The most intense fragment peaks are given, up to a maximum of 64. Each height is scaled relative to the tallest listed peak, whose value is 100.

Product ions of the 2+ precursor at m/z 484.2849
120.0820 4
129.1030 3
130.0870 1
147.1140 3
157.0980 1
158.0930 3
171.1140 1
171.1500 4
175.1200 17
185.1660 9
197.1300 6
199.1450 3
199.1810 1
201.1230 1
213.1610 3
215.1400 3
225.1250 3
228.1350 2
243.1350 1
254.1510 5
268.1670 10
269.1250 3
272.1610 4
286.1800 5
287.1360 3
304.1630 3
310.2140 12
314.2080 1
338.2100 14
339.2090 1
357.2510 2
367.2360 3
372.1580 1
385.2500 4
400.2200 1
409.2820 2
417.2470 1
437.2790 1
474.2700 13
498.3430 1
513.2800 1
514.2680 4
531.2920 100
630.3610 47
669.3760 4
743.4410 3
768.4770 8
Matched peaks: 175.1200: y1, 304.1630: y2, 417.2470: y3, 474.2700: y4, 531.2920: y5, 630.3610: y6, 743.4410: y7, 225.1250: b2, 338.2100: b3, 437.2790: b4, 158.0930: y1-NH3, 287.1360: y2-NH3, 400.2200: y3-NH3, 513.2800: y5-H2O, 514.2680: y5-NH3, 197.1300: a2, 310.2140: a3, 409.2820: a4, 129.1030: internal VG-CO, 157.0980: internal VG, 171.1140: internal GL, 185.1660: internal IV-CO, 213.1610: internal IV, 215.1400: internal LE-CO, 228.1350: internal GGL, 243.1350: internal LE
Candidate peptides:
1) [Gln->pyro-Glu]-QLIVGGLER [99%]
Elemental formula: C43H74N12O13
Precursor error: +5.6 ppm
Residues the ladder does not order: Q1-L2

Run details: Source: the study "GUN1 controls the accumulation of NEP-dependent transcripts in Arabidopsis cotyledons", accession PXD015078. Organism: Arabidopsis thaliana. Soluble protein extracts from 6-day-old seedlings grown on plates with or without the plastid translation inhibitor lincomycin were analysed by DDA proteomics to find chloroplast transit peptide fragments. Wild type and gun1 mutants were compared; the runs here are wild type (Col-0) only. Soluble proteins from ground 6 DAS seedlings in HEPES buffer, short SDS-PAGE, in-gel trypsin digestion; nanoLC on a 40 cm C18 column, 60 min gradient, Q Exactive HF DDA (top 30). Proteolysis was carried out with trypsin.